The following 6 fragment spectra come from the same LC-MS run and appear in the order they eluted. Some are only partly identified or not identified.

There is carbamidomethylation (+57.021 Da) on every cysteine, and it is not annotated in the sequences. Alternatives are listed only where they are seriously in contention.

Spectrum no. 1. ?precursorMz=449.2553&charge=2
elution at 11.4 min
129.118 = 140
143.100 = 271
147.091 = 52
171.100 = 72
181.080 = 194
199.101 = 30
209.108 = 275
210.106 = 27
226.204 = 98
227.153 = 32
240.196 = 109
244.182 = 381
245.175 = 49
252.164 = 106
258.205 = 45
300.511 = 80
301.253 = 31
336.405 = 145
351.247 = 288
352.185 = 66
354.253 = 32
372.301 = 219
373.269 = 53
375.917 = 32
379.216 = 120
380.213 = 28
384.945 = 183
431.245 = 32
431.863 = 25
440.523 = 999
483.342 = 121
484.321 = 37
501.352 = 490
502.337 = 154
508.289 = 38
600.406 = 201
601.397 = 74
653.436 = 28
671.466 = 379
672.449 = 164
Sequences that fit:
#1 EPAVEKPK [60%]
Measured neutral mass: 896.496 Da
Fragment ions: y3-H2O = 354.253

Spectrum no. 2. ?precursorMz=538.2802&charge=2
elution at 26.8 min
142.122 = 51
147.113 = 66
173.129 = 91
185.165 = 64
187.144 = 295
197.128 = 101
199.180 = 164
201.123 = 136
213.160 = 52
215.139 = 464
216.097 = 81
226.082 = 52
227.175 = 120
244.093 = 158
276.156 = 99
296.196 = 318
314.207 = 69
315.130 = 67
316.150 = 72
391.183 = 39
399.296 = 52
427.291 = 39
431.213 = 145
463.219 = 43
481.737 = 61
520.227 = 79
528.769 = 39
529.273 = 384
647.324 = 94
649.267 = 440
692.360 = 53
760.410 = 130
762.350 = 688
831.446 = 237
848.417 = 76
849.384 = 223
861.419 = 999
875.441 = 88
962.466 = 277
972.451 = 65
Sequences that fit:
#1 LTVLEEDEK [99%]
Modified residues: none
Precursor mass error: +1.3 ppm
Measured neutral mass: 1074.546 Da
Fragment ions: y1 = 147.113, internal TV-CO = 173.129, internal VL-CO = 185.165, a2 = 187.144, b2-H2O = 197.128, internal TV = 201.123, internal VL = 213.160, b2 = 215.139, y2 = 276.156, b3-H2O = 296.196, b3 = 314.207, y3 = 391.183, a4 = 399.296, b4 = 427.291, y7++ = 431.213, y8++ = 481.737, y4 = 520.227, parent-H2O++ = 529.273, y5 = 649.267, y6 = 762.350, y7 = 861.419, y8 = 962.466

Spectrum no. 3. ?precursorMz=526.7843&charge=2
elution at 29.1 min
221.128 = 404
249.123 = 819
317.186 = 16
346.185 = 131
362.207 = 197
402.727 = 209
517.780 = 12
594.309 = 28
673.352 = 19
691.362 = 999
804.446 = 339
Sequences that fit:
#1 TFLPSTTASK [90%]
Modified residues: none
Precursor mass error: -0.9 ppm
Measured neutral mass: 1051.554 Da
Fragment ions: a2 = 221.128, b2 = 249.123, y7++ = 346.185, b3 = 362.207, y8++ = 402.727, parent-H2O++ = 517.780, y6 = 594.309, y7-H2O = 673.352, y7 = 691.362, y8 = 804.446

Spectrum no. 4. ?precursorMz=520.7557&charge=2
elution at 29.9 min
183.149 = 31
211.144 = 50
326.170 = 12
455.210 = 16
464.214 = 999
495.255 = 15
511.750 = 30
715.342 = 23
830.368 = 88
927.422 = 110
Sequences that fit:
#1 IPDGYSGFGK [90%]
Modified residues: none
Precursor mass error: -0.6 ppm
Measured neutral mass: 1039.497 Da
Fragment ions: a2 = 183.149, b2 = 211.144, b3 = 326.170, y9-H2O++ = 455.210, y9++ = 464.214, y5 = 495.255, parent-H2O++ = 511.750, y7 = 715.342, y8 = 830.368, y9 = 927.422

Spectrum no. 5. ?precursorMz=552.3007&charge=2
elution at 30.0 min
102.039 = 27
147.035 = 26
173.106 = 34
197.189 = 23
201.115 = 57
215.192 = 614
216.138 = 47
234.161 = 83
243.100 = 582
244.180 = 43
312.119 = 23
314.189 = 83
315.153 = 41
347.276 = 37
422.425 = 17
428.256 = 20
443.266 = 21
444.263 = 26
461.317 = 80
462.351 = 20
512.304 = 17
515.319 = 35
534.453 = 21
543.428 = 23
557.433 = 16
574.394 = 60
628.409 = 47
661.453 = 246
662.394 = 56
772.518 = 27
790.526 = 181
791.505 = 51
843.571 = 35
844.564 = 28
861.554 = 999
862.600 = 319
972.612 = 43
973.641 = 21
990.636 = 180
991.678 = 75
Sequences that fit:
#1 LEAESLNISK [60%]
Measured neutral mass: 1102.587 Da
Fragment ions: y2-H2O = 216.138, y4-H2O = 443.266

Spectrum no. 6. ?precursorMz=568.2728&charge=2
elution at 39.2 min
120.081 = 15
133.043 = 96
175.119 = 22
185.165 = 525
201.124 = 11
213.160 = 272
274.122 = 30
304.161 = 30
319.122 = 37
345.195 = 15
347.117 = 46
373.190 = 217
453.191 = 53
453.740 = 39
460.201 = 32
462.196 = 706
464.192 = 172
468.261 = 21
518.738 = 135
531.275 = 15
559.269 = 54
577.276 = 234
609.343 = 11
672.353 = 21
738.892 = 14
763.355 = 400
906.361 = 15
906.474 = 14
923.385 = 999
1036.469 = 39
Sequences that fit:
#1 VICWLCER [99%]
Modified residues: only the fixed ones
Precursor mass error: -0.3 ppm
Measured neutral mass: 1134.531 Da
Fragment ions: imm C(cam) = 133.043, y1 = 175.119, a2 = 185.165, b2 = 213.160, internal IC = 274.122, y2 = 304.161, internal CW-CO = 319.122, a3 = 345.195, internal CW = 347.117, b3 = 373.190, y6-H2O++ = 453.191, internal ICW = 460.201, y6++ = 462.196, y3 = 464.192, y7++ = 518.738, a4 = 531.275, b4 = 559.269, y4 = 577.276, b5 = 672.353, y5 = 763.355, y6-NH3 = 906.361, y6 = 923.385, y7 = 1036.469

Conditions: Experimental condition: run type: standard. The fragments were produced by HCD. Source: synthetic peptides.